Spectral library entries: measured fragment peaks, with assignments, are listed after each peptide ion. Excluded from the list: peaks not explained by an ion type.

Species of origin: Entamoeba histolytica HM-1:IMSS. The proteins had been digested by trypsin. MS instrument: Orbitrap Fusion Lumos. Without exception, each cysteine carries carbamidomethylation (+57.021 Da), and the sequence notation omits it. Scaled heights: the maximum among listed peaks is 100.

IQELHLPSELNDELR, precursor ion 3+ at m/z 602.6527
  1072.526	100% y9
  646.315	37% y5
  380.193	27% internal ELH
  175.119	27% y1
  621.336	23% b5
  759.398	21% y6
  734.420	17% b6
  288.203	17% y2
  1185.609	15% y10
  417.246	15% y3
  242.150	14% b2
  532.272	13% y4
  604.309	11% b5-17
  1055.504	10% y9-17
  838.421	10% y14-17^2+
  593.344	10% a5
  888.444	10% y7
  536.766	9% y9^2+
  371.192	9% b3
ID confidence: 0.99

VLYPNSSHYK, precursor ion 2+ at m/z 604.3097
  832.393	100% y7
  136.076	75% Y immonium
  185.165	62% a2
  213.160	53% b2
  416.701	40% y7^2+
  995.456	32% y8
  129.102	20% y1-18
  735.341	17% y6
  686.290	16% internal PNSSHY
  147.113	13% y1
  498.231	13% y8^2+
  523.225	10% internal PNSSH
  447.234	9% y3
  621.300	8% y5
  1108.540	6% y9
  310.177	4% y2
  249.160	4% internal LY-28
  130.086	4% y1-17
  534.265	4% y4
  814.384	4% y7-18
  277.154	4% internal LY
ID confidence: 0.99